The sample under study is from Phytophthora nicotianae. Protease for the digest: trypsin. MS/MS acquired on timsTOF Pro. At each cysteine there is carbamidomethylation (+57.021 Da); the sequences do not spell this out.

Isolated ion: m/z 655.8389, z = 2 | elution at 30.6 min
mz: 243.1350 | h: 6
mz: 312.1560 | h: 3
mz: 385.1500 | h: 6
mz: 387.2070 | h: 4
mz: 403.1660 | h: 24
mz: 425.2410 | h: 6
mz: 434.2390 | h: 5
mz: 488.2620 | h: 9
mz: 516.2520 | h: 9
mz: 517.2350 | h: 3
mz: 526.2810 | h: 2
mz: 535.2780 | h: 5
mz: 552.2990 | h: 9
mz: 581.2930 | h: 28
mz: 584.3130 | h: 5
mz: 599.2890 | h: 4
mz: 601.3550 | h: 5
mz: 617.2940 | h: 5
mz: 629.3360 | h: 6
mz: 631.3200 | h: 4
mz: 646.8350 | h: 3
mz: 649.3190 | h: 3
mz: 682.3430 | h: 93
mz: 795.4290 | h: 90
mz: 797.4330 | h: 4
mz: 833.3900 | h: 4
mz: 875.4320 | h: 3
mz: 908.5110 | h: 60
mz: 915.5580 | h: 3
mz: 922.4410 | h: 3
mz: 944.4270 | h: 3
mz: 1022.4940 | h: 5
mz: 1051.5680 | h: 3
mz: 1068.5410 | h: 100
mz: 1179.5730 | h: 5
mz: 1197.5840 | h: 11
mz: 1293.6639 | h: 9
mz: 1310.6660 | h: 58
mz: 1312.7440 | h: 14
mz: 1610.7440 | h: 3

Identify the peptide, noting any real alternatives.
  LECLLTFSEAK 0.99

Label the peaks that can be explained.
243.14 = b2; 385.15 = b3-H2O; 387.21 = CLL internal; 403.17 = b3; 516.25 = b4; 581.29 = y5; 599.29 = y10++; 629.34 = b5; 646.84 = prec-H2O++; 682.34 = y6; 795.43 = y7; 908.51 = y8; 1068.54 = y9; 1179.57 = y10-H2O; 1197.58 = y10; 1310.67 = prec

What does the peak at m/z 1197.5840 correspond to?
The m/z 1197.5840 peak is y10, meaning the last 10 residues (ECLLTFSEAK), charge 1+.

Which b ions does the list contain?
b2, b3, b4 and b5.

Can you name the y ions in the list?
y5, y6, y7, y8, y9 and y10.

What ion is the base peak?
The signal at m/z 1068.5410 corresponds to y9, namely the last 9 residues (CLLTFSEAK), charge 1+.